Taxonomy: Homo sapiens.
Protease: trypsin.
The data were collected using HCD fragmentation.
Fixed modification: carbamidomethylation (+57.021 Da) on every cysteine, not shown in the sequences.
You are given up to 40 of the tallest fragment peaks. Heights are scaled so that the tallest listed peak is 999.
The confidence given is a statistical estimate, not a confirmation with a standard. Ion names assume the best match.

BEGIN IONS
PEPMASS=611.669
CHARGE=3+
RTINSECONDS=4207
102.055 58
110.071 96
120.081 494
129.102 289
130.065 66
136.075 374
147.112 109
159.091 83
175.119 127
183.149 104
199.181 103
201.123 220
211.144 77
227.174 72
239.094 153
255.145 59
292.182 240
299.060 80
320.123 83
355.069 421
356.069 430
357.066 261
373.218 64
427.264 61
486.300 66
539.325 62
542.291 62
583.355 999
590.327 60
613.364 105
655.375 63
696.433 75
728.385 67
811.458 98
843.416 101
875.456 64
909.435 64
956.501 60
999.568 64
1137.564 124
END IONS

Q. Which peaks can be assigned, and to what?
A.
583.355: y5
120.081: imm F
136.075: imm Y
292.182: y5++
201.123: a2
175.119: y1
1137.564: b10
183.149: int. IP-CO
811.458: y7
320.123: int. GFD
211.144: int. IP
696.433: y6
486.300: y4
875.456: b8
373.218: y3
655.375: b6
542.291: b5
427.264: int. IKNA
255.145: y2-NH3

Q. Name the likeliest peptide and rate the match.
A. DIKNALYGFDIPLTPR
Match probability: 99%
Could also be: nothing close

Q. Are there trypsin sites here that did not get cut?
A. It contains 1, located after K3.

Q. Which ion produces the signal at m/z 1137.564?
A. The ion b10 accounts for m/z 1137.564: the first 10 residues (DIKNALYGFD), charge 1+.

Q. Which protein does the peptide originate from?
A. EF-hand calcium-binding domain-containing protein 6 (EFCAB6, Q5THR3), residues 871 to 886.